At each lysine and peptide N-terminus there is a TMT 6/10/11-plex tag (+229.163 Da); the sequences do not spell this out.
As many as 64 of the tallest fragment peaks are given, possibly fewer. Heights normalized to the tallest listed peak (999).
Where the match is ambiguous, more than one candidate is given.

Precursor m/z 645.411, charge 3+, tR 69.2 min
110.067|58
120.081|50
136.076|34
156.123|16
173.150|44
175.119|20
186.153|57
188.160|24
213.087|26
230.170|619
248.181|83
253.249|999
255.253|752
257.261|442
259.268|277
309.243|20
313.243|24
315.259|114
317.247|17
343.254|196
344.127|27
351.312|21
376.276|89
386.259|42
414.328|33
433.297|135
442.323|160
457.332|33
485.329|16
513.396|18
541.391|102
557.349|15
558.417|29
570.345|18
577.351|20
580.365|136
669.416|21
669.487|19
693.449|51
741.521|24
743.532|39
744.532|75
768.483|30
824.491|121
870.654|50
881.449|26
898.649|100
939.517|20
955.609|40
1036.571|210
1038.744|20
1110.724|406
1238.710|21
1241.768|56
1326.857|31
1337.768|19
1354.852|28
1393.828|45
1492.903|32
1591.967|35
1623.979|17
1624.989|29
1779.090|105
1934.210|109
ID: LVVKPDMLFGK
Certainty: 99%
Monoisotopic mass: 1933.2043 Da
Observed mass: 1933.211 Da
Order not fixed by the main ion series: none
Ions assigned:
110.067|58 [none]
120.081|50 [immonium F]
136.076|34 [none]
156.123|16 [none]
173.150|44 [none]
175.119|20 [none]
186.153|57 [none]
188.160|24 [none]
213.087|26 [none]
230.170|619 [whole tag]
248.181|83 [none]
253.249|999 [none]
255.253|752 [none]
257.261|442 [none]
259.268|277 [none]
309.243|20 [none]
313.243|24 [none]
315.259|114 [a1]
317.247|17 [none]
343.254|196 [b1]
344.127|27 [PDM internal]
351.312|21 [none]
376.276|89 [y1]
386.259|42 [none]
414.328|33 [a2]
433.297|135 [y2]
442.323|160 [b2]
457.332|33 [none]
485.329|16 [none]
513.396|18 [a3]
541.391|102 [b3]
557.349|15 [none]
558.417|29 [none]
570.345|18 [KPD internal]
577.351|20 [none]
580.365|136 [y3]
669.416|21 [b8-17^2]
669.487|19 [none]
693.449|51 [y4]
741.521|24 [none]
743.532|39 [none]
744.532|75 [none]
768.483|30 [none]
824.491|121 [y5]
870.654|50 [a4]
881.449|26 [none]
898.649|100 [b4]
939.517|20 [y6]
955.609|40 [none]
1036.571|210 [y7]
1038.744|20 [none]
1110.724|406 [b6]
1238.710|21 [none]
1241.768|56 [b7]
1326.857|31 [a8]
1337.768|19 [none]
1354.852|28 [b8]
1393.828|45 [y8]
1492.903|32 [y9]
1591.967|35 [y10]
1623.979|17 [none]
1624.989|29 [none]
1779.090|105 [none]
1934.210|109 [prec]

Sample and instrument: Source species: Lathyrus oleraceus subsp. oleraceus. Protein isolate from pea seeds, TMT labelling, fractionation into 8 fractions per plex, LC-MS/MS on Q Exactive. The protein sample was treated with trypsin for digestion. These spectra were measured on Q Exactive.